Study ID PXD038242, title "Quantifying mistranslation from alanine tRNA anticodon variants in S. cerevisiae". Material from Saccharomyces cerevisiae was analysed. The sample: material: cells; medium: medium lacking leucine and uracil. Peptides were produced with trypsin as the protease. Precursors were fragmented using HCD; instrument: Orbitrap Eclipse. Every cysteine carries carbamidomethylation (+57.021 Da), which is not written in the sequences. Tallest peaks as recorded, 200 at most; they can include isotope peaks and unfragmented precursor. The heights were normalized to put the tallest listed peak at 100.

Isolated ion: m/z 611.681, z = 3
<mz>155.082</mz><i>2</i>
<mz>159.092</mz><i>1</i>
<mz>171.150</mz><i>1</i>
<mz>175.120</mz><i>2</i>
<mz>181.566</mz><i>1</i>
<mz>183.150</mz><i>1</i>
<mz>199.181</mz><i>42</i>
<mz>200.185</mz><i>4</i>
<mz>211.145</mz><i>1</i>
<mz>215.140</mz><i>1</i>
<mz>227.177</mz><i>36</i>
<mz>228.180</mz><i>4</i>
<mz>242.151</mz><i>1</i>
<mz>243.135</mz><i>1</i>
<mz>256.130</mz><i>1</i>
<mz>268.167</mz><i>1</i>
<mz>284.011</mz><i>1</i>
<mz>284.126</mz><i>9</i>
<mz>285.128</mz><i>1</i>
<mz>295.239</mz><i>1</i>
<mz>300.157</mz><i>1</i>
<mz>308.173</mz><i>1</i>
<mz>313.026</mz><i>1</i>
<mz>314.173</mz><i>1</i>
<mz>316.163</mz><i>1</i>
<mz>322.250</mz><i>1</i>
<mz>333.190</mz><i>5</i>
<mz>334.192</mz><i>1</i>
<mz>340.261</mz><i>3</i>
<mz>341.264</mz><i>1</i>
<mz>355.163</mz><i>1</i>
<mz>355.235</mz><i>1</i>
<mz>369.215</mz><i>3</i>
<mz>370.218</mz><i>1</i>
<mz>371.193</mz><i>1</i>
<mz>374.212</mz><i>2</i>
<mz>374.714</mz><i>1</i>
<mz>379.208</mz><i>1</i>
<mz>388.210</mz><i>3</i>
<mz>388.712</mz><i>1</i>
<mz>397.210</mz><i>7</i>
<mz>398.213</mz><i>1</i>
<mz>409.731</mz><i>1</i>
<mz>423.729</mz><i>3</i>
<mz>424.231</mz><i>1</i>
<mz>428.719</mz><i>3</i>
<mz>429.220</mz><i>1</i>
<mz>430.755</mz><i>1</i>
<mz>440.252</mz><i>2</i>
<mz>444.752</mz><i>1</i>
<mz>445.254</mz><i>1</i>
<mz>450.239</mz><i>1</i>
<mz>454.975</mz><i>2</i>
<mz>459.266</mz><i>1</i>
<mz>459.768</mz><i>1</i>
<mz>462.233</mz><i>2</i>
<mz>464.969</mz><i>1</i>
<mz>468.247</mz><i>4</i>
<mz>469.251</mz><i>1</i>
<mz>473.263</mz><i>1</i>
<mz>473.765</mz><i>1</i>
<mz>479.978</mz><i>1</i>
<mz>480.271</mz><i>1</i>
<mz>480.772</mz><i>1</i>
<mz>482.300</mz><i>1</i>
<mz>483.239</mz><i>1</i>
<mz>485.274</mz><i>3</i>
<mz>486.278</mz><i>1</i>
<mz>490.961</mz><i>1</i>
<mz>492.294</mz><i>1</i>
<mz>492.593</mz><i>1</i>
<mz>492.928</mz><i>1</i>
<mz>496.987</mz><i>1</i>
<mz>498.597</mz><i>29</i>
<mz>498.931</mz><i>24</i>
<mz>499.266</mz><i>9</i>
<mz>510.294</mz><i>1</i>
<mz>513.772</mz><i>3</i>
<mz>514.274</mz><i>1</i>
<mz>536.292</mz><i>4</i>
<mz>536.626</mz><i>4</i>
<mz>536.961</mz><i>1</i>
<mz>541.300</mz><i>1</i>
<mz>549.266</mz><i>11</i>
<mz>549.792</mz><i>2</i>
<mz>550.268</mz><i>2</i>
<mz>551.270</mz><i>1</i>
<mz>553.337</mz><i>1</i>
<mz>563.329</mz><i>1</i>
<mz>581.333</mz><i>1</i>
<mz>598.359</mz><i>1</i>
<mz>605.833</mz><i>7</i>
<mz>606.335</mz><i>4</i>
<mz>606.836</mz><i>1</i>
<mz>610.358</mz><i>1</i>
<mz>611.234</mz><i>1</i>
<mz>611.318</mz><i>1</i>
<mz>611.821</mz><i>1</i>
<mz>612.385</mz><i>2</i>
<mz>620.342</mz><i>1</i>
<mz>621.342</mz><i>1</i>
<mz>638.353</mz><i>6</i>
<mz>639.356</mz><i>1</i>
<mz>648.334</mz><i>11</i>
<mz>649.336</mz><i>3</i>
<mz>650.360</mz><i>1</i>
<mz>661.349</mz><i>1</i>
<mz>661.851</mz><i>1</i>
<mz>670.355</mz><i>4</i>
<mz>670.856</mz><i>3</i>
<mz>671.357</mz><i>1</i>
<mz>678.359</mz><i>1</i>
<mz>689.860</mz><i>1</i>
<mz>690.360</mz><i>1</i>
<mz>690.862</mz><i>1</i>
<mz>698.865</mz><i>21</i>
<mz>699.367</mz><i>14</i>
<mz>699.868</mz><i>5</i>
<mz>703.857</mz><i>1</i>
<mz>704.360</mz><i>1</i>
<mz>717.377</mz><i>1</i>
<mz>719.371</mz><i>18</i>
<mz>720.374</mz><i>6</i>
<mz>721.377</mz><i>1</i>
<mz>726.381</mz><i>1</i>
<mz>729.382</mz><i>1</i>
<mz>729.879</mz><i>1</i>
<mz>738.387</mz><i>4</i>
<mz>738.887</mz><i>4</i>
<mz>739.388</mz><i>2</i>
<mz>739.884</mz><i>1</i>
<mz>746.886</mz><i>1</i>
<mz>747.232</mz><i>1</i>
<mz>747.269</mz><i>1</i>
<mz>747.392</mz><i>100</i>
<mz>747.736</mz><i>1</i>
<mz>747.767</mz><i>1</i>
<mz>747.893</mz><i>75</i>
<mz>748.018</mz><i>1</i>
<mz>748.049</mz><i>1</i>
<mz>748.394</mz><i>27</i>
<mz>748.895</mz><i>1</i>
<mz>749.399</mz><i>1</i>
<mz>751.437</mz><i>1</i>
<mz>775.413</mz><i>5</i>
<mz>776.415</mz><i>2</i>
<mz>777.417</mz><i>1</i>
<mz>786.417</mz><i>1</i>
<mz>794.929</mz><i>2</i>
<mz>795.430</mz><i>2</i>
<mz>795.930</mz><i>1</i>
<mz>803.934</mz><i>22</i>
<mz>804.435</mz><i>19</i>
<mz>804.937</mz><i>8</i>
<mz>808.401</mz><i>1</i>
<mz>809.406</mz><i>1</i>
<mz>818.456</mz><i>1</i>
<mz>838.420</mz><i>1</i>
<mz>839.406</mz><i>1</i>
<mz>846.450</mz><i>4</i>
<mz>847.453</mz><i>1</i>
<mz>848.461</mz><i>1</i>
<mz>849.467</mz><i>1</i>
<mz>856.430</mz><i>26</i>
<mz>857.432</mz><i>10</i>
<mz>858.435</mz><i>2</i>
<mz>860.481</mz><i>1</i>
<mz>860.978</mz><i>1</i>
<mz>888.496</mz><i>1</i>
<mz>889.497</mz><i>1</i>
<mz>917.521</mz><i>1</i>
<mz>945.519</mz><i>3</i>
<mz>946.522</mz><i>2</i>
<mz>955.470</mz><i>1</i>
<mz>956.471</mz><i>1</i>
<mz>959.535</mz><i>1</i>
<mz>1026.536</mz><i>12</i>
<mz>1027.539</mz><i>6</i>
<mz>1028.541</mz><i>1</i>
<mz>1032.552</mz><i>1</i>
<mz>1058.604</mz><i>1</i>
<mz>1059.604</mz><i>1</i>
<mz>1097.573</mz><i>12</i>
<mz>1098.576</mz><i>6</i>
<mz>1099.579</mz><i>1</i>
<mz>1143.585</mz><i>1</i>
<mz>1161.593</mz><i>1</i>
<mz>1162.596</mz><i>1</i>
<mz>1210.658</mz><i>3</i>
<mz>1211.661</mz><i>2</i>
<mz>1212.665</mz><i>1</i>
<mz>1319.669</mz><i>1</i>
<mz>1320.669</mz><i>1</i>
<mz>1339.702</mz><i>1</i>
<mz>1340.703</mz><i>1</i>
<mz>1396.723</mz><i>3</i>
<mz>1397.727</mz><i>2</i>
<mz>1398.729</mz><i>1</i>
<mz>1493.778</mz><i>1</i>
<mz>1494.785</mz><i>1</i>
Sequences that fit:
* LILPGELAK[Acetyl]HAVSEGTR (99%)
Matched intensity: 89%; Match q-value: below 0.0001; Neutral mass: 1832.021 Da
Fragment matches:
747.392,y14++
747.893,y14++ iso1
199.181,a2
227.177,b2
498.597,y14+++
748.394,y14++ iso2
856.430,y8
498.931,y14+++ iso1
803.934,y15++
698.865,y13++
804.435,y15++ iso1
719.371,y7
699.367,y13++ iso1
1097.573,y10
1026.536,y9
648.334,y6
549.266,y5
857.432,y8 iso1
499.266,y14+++ iso2
284.126,internal-PGE
804.937,y15++ iso2
605.833,y11++
397.210,internal-LPGE
638.353,internal-PGELAK[Acetyl]
1098.576,y10 iso1
1027.539,y9 iso1
720.374,y7 iso1
699.868,y13++ iso2
333.190,y3
738.387,y14-H2O++
606.335,y11++ iso1
670.355,y12++
228.180,b2 iso1
200.185,a2 iso1
468.247,internal-PGELA
536.626,y15+++ iso1
738.887,y14-H2O++ iso1
536.292,y15+++
1210.658,y11
340.261,b3
649.336,y6 iso1
513.772,y9++
428.719,y8++
1396.723,y13
670.856,y12++ iso1
550.268,y5 iso1
1211.661,y11 iso1
794.929,y15-H2O++
1397.727,y13 iso1
795.430,y15-H2O++ iso1
175.120,y1
155.082,internal-PG
462.233,y4
858.435,y8 iso2
739.388,y14-H2O++ iso2
639.356,internal-PGELAK[Acetyl] iso1
1099.579,y10 iso2
536.961,y15+++ iso2
183.150,internal-LP-CO
429.220,y8++ iso1
355.235,internal-LAK[Acetyl]
514.274,y9++ iso1
661.349,y12-H2O++
1028.541,y9 iso2
398.213,internal-LPGE iso1
300.157,internal-GEL
606.836,y11++ iso2
268.167,internal-LPG
661.851,y12-H2O++ iso1
211.145,internal-LP
285.128,internal-PGE iso1
721.377,y7 iso2
795.930,y15-H2O++ iso2
860.481,y16++
689.860,y13-H2O++
1398.729,y13 iso2
671.357,y12++ iso2
469.251,internal-PGELA iso1
242.151,internal-AK[Acetyl]
1339.702,y12
839.406,y8-NH3
308.173,internal-K[Acetyl]H
379.208,internal-AK[Acetyl]H
748.895,y14++ iso3
1493.778,y14
690.360,y13-H2O++ iso1
334.192,y3 iso1
371.193,internal-GELA
341.264,b3 iso1
860.978,y16++ iso1
243.135,internal-EL
1494.785,y14 iso1
739.884,y14-H2O++ iso3
1212.665,y11 iso2
1340.703,y12 iso1
492.294,internal-LAK[Acetyl]H
215.140,internal-EL-CO
838.420,y8-H2O
316.163,y3-NH3
551.270,y5 iso2
314.173,internal-ELA
690.862,y13-H2O++ iso2
322.250,b3-H2O